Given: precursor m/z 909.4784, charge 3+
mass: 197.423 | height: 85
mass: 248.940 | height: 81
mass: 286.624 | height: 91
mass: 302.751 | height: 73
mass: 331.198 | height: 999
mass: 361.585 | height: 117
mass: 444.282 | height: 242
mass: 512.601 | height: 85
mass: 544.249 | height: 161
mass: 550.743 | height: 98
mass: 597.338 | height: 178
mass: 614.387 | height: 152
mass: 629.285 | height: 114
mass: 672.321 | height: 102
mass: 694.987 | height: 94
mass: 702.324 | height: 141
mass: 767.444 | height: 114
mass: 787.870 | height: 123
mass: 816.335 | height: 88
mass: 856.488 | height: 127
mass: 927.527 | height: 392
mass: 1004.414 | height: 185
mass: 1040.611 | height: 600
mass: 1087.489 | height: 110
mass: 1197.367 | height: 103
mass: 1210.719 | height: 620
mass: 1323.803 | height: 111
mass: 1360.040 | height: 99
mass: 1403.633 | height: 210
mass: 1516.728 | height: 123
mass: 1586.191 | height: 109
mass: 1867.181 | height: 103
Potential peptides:
1. SALDDLDKNDSTQIGIIANQVALPSK, probability 0.90
Chemical formula: C116H196N32O43; Theoretical neutral mass: 2725.4134 Da; Precursor error: -0.0 ppm; Intensity explained: 66%; Order taken from the database: S1-D10, S11-Q13, G15-I16, N19-Q20, V21-A22, P24-K26
Annotated peaks:
331.198 y3
444.282 y4
544.249 b10²⁺
614.387 y6
629.285 b12-H2O²⁺
702.324 b13²⁺
856.488 y8
927.527 y9
1040.611 y10
1087.489 b10
1210.719 y12
1323.803 y13
1403.633 b13

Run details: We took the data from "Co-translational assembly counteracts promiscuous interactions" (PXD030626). The sample under study is from Saccharomyces cerevisiae. Sample conditions: material: affinity pull-down eluate. The sample was digested using trypsin. Instrument used: Orbitrap Fusion Lumos. These are deconvoluted peaks, so an ion of higher charge, the precursor included, can appear at its 1+ m/z.